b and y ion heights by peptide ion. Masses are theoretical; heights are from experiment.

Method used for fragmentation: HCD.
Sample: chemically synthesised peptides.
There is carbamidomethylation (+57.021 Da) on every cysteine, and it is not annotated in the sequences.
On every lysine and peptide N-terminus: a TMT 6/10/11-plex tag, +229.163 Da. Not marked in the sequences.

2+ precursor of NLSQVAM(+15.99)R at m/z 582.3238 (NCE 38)
175.119 = 100 <y1>
322.154 = 2 <y2>
344.213 = 65 <b1>
393.191 = 2 <y3>
457.297 = 40 <b2>
492.260 = 2 <y4>
544.329 = 30 <b3>
672.388 = 82 <b4>
707.350 = 4 <y6>
771.456 = 48 <b5>
820.435 = 3 <y7>
842.493 = 44 <b6>
989.529 = 3 <b7>

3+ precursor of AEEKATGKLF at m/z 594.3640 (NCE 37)
166.086 = 12 <y1>
279.170 = 4 <y2>
301.207 = 58 <b1>
430.250 = 72 <b2>
458.779 = 50 <b4++>
494.297 = 44 <b5++>
544.821 = 40 <b6++>
559.292 = 71 <b3>
573.332 = 30 <b7++>
611.900 = 89 <y7++>
636.428 = 20 <y3>
676.421 = 76 <y8++>
693.450 = 71 <y4>
740.942 = 100 <y9++>
794.497 = 87 <y5>
865.534 = 74 <y6>
987.588 = 12 <b5>
1088.635 = 7 <b6>
1145.657 = 7 <b7>

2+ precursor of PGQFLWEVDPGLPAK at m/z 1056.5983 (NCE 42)
327.223 = 2 <b1>
376.276 = 62 <y1>
384.244 = 22 <b2>
447.313 = 11 <y2>
512.303 = 62 <b3>
513.313 = 9 <y8++>
544.366 = 100 <y3>
657.450 = 6 <y4>
659.371 = 47 <b4>
714.471 = 3 <y5>
772.456 = 31 <b5>
811.524 = 29 <y6>
958.535 = 11 <b6>
1087.577 = 15 <b7>
1186.646 = 3 <b8>
1301.673 = 9 <b9>
1455.747 = 1 <b11>

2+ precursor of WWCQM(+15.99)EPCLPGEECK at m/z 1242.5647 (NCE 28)
376.276 = 15 <y1>
416.250 = 32 <b1>
536.306 = 23 <y2>
602.329 = 24 <b2>
659.820 = 1 <y9++>
665.349 = 18 <y3>
762.359 = 13 <b3>
794.392 = 4 <y4>
851.413 = 5 <y5>
890.418 = 15 <b4>
948.466 = 100 <y6>
1034.943 = 5 <y14++>
1037.453 = 9 <b5>
1061.550 = 9 <y7>
1166.496 = 40 <b6>
1221.581 = 4 <y8>
1318.633 = 48 <y9>
1423.579 = 3 <b8>
1447.676 = 5 <y10>
1536.664 = 12 <b9>
1594.711 = 2 <y11>